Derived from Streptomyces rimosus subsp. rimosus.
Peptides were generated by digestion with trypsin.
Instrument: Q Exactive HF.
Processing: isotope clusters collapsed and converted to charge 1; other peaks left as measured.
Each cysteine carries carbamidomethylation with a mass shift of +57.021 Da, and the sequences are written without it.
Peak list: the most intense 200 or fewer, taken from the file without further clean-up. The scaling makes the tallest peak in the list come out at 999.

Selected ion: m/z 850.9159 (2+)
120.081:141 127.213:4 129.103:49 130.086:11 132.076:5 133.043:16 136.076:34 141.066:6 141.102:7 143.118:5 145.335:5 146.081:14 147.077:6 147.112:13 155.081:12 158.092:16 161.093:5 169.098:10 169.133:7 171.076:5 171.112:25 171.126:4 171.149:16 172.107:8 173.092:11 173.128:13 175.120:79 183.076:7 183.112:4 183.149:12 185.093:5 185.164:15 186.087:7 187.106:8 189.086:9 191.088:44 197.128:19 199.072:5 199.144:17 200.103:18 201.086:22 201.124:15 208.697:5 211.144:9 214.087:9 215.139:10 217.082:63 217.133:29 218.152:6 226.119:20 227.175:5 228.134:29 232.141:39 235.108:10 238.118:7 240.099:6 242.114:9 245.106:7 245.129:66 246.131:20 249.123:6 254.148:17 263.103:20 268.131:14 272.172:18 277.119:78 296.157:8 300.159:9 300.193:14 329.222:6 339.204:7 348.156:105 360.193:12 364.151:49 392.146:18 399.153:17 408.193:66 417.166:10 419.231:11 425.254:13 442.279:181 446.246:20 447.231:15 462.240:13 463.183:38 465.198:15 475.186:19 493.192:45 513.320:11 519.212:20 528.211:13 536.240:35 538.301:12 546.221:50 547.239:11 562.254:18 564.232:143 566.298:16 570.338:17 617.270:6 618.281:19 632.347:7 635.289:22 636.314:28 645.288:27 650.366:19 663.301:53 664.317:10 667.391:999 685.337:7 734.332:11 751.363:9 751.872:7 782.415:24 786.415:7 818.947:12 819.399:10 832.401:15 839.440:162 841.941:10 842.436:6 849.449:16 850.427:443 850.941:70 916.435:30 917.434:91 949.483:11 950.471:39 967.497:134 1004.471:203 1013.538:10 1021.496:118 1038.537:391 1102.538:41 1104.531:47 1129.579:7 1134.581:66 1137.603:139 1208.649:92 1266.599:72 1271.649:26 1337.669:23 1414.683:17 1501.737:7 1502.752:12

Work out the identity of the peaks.
y1 (175.120), y2 (232.141), y4 (442.279), y5 (513.320), y6 (570.338), y7 (667.391), y8 (782.415), y9 (839.440), y10 (967.497), y11 (1038.537), y12 (1137.603), y13 (1208.649), b2 (217.082), b3 (364.151), b4 (493.192), b5 (564.232), b6 (663.301), b7 (734.332), y1-NH3 (158.092), y4-NH3 (425.254), y7-NH3 (650.366), y10-H2O (949.483), y10-NH3 (950.471), b2-H2O (199.072), b4-H2O (475.186), b5-H2O (546.221), b6-H2O (645.288), a2 (189.086), a4 (465.198), a5 (536.240), internal AP-CO (141.102), internal AV-CO (143.118), internal PG (155.081), internal AP (169.098), internal AV (171.112), internal AQ-CO (172.107), internal EA-CO (173.092), internal EA-H2O (183.076), internal PL-CO (183.149), internal QG (186.087), internal AQ (200.103), internal EA (201.086), internal PL (211.144), internal PGA (226.119), internal DF-CO (235.108), internal FE-CO (249.123), internal DF (263.103), internal FE (277.119), internal EAV (300.159), internal GAPL (339.204), internal FEA (348.156), internal DFE (392.146), internal DFEA (463.183), immonium F (120.081)

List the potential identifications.
TDFEAVAQGDPGAPLGR [99%]

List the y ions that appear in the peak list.
y1, y2, y4, y5, y6, y7, y8, y9, y10, y11, y12 and y13.